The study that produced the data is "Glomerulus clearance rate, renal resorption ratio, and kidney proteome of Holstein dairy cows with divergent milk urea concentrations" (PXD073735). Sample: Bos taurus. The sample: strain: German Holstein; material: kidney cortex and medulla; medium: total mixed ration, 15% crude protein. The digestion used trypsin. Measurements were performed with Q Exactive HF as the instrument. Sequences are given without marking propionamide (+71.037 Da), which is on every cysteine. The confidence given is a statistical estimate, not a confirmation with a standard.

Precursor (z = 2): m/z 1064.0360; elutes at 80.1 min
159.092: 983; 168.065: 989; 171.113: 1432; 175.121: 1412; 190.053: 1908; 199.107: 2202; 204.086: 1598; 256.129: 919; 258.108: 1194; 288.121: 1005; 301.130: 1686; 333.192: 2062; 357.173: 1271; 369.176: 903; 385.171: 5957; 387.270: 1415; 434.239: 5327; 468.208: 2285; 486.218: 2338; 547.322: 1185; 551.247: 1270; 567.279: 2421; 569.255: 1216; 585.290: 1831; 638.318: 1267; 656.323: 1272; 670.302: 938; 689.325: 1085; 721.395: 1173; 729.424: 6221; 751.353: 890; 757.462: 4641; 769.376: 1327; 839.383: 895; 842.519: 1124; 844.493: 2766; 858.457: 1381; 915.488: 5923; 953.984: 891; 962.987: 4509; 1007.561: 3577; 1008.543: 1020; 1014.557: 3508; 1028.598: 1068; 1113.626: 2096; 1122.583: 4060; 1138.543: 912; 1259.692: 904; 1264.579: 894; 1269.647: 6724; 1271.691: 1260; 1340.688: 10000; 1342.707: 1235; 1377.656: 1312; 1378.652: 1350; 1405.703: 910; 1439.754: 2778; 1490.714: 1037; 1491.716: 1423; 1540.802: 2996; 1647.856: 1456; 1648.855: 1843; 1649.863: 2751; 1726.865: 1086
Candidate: TTPTGETVAFDYSPLITWK
ID confidence: near certain, 99%
Calculated monoisotopic mass: 2126.0572 Da | Mass error: +0.1 ppm | Cleavages seen: 13 of 18 | Source protein: Solute carrier family 13 member 1 (SLC13A1, F1MCU2) | Position in protein: 409-427 | Organism: Bos taurus
Labelled peaks:
159.092: 983 <W immonium>; 168.065: 989 <?>; 171.113: 1432 <VA internal>; 175.121: 1412 <?>; 190.053: 1908 <?>; 199.107: 2202 <TP internal>; 204.086: 1598 <?>; 256.129: 919 <PTG internal>; 258.108: 1194 <?>; 288.121: 1005 <TGE internal>; 301.130: 1686 <?>; 333.192: 2062 <y2>; 357.173: 1271 <?>; 369.176: 903 <?>; 385.171: 5957 <PTGE internal>; 387.270: 1415 <?>; 434.239: 5327 <y3>; 468.208: 2285 <?>; 486.218: 2338 <PTGET internal>; 547.322: 1185 <y4>; 551.247: 1270 <?>; 567.279: 2421 <?>; 569.255: 1216 <b6-H2O>; 585.290: 1831 <PTGETV internal>; 638.318: 1267 <?>; 656.323: 1272 <?>; 670.302: 938 <b7-H2O>; 689.325: 1085 <?>; 721.395: 1173 <?>; 729.424: 6221 <?>; 751.353: 890 <?>; 757.462: 4641 <y6>; 769.376: 1327 <b8-H2O>; 839.383: 895 <?>; 842.519: 1124 <?>; 844.493: 2766 <y7>; 858.457: 1381 <?>; 915.488: 5923 <?>; 953.984: 891 <y17-H2O(2+)>; 962.987: 4509 <y17(2+)>; 1007.561: 3577 <y8>; 1008.543: 1020 <?>; 1014.557: 3508 <?>; 1028.598: 1068 <?>; 1113.626: 2096 <?>; 1122.583: 4060 <y9>; 1138.543: 912 <?>; 1259.692: 904 <?>; 1264.579: 894 <?>; 1269.647: 6724 <y10>; 1271.691: 1260 <?>; 1340.688: 10000 <y11>; 1342.707: 1235 <?>; 1377.656: 1312 <?>; 1378.652: 1350 <?>; 1405.703: 910 <?>; 1439.754: 2778 <y12>; 1490.714: 1037 <?>; 1491.716: 1423 <?>; 1540.802: 2996 <y13>; 1647.856: 1456 <?>; 1648.855: 1843 <?>; 1649.863: 2751 <?>; 1726.865: 1086 <y15>
Another precursor seems to contribute: ILTVEDHYYEGGIGEAVASAVVGEPGVTVTR (3+, m/z 1063.54): y1 175.12, y7 729.42, y9 915.49, y10 1014.56, y11 1113.63, y13 1271.69, b13 1490.71